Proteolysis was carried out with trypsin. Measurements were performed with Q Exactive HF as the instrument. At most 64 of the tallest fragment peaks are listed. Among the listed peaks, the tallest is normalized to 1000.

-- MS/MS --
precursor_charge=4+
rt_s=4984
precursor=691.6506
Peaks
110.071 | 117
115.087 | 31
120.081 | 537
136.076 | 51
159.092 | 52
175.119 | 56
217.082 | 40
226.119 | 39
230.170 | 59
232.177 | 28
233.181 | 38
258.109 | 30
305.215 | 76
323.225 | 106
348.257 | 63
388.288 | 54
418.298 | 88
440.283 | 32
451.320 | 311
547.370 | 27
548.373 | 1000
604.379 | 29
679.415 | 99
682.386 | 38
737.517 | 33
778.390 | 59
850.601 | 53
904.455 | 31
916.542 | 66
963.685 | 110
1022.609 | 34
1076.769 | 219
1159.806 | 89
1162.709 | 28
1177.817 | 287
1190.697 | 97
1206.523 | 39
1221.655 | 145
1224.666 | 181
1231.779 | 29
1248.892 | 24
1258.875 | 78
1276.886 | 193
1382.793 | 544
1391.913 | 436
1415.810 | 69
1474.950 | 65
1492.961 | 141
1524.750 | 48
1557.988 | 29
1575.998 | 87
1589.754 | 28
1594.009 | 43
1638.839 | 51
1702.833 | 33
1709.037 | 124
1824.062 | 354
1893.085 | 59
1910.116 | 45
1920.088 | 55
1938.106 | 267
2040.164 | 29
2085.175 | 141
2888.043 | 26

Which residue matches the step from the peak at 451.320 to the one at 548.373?
The two peaks differ by 97.053; this matches proline (P), residue mass 97.053.

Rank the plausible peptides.
[TMTpro]-K[TMTpro]LLLTVDTTDDNFMPK[TMTpro] - secure

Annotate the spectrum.
imm. F	120.081
int(DT)	217.082
tag ion	305.215
y1	451.320
y2	548.373
y3	679.415
b1	737.517
b2	850.601
b3	963.685
b4	1076.769
b5-H2O	1159.806
b5	1177.817
a6	1248.892
b6-H2O	1258.875
b6	1276.886
b7	1391.913
b8-H2O	1474.950
b8	1492.961
b9-H2O	1575.998
b9	1594.009
b10	1709.037
b11	1824.062
a12	1910.116
b12-H2O	1920.088
b12	1938.106
b13	2085.175

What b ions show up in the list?
b1, b2, b3, b4, b5, b6, b7, b8, b9, b10, b11, b12 and b13.

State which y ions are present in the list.
y1, y2 and y3.

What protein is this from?
E3 ubiquitin-protein ligase HECTD3 (Hectd3, F1LVZ9), residues 293 to 308.